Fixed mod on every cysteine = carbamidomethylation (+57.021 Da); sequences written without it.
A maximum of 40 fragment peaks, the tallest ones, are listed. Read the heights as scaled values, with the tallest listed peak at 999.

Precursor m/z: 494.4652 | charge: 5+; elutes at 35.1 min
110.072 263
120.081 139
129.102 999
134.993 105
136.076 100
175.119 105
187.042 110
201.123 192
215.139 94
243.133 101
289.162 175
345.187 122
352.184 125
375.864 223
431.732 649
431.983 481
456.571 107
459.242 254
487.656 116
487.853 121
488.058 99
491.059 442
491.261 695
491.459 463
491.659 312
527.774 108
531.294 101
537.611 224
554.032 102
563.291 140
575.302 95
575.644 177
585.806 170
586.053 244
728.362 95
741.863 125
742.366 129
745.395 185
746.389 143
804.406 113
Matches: {"KKLEMDLKDLEAHIDSANKNR": "near certain, 99%"}
Elemental formula: C104H178N32O35S
Precursor error: +1.7 ppm
Matched intensity: 66%
Bonds covered: 13 of 20
Species: Homo sapiens
Stretches of unproven order: L3-D6, L10-E11, S16-A17, N18-K19
Matched peaks:
ion	m/z
immonium H	110.072
b2²⁺	129.102
y1	175.119
internal LE-CO	215.139
internal LE	243.133
y2	289.162
y6²⁺	345.187
y9³⁺	352.184
y10³⁺	375.864
y12³⁺	456.571
y8²⁺	459.242
precursor-NH3⁵⁺	491.059
precursor-NH3⁵⁺ 13C	491.261
precursor-NH3⁵⁺ 13C2	491.459
precursor-NH3⁵⁺ 13C3	491.659
y9²⁺	527.774
y4	531.294
y14³⁺	537.611
y10²⁺	563.291
y15³⁺	575.302
b6-NH3	728.362
y13²⁺	741.863
y13²⁺ 13C	742.366
b6	745.395
y7	804.406

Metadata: Sampled organism(s): Homo sapiens. Recorded for this sample: strain: HUVEC; material: endothelial cell lysate immunoprecipitate; genotype: p130Cas 15F mutant overexpression; treatment: untreated; time: 0 min; extract: p130Cas IP; method: nanoLC-MS/MS Q Exactive, label-free DDA. The peptides come from proteins digested with trypsin. For these spectra the fragmentation method was HCD.